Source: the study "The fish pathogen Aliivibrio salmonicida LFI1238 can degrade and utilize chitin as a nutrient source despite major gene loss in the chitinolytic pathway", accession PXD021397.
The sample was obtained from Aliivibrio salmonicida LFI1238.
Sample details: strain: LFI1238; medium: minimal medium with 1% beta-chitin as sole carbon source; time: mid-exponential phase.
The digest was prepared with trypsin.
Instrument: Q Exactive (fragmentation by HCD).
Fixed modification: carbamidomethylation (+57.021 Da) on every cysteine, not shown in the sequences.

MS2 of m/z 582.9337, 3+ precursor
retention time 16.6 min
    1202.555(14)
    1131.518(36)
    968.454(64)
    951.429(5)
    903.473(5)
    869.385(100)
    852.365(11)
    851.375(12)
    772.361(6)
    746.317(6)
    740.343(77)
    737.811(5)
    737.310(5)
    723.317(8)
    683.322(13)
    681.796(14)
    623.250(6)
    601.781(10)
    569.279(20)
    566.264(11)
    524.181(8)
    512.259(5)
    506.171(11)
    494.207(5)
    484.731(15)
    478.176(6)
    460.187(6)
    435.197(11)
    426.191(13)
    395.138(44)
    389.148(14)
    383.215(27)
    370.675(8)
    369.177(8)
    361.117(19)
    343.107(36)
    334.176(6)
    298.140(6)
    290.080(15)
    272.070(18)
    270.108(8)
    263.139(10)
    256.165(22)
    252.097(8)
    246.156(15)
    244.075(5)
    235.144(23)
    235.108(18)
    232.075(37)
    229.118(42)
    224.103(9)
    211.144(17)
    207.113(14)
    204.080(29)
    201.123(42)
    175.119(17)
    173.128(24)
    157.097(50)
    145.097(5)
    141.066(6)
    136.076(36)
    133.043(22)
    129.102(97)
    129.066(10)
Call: GVVECAYVEGNGEHAR (0.99)
PTMs: only the fixed ones
Elemental formula: C72H111N23O26S
Monoisotopic mass: 1745.7791 Da
Mass error: +0.1 ppm
Matched intensity: 89%
Cleavages seen: 14 of 15
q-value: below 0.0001
Protein: Malate dehydrogenase (mdh, B6EL39)
Measured neutral mass: 1745.779 Da
Interpreted peaks:
- y8, 869.385
- a2, 129.102
- y7, 740.343
- y9, 968.454
- b2, 157.097
- int CAY, 395.138
- int VE-CO, 201.123
- int VE, 229.118
- int CA, 232.075
- y10, 1131.518
- imm Y, 136.076
- int ECA-H2O, 343.107
- int CA-CO, 204.080
- y3, 383.215
- int YV-CO, 235.144
- b3, 256.165
- imm C(cam), 133.043
- y5, 569.279
- int ECA, 361.117
- int EC-H2O, 272.070
- int AY, 235.108
- y1, 175.119
- y2, 246.156
- y9^2, 484.731
- int EC, 290.080
- int VEC, 389.148
- y12^2, 681.796
- y11, 1202.555
- int AY-CO, 207.113
- y6, 683.322
- y8-H2O^2, 426.191
- y8-H2O, 851.375
- y8-NH3, 852.365
- y10^2, 566.264
- y8^2, 435.197
- y11^2, 601.781
- int YV, 263.139
- y7-NH3, 723.317
- y7^2, 370.675
- int ECAY, 524.181
- int VECA, 460.187
- y13^2, 746.317
- int AYV, 334.176
- int CAYV, 494.207
- y13-NH3^2, 737.811
- y4, 512.259
- y9-NH3, 951.429
- y13-H2O^2, 737.310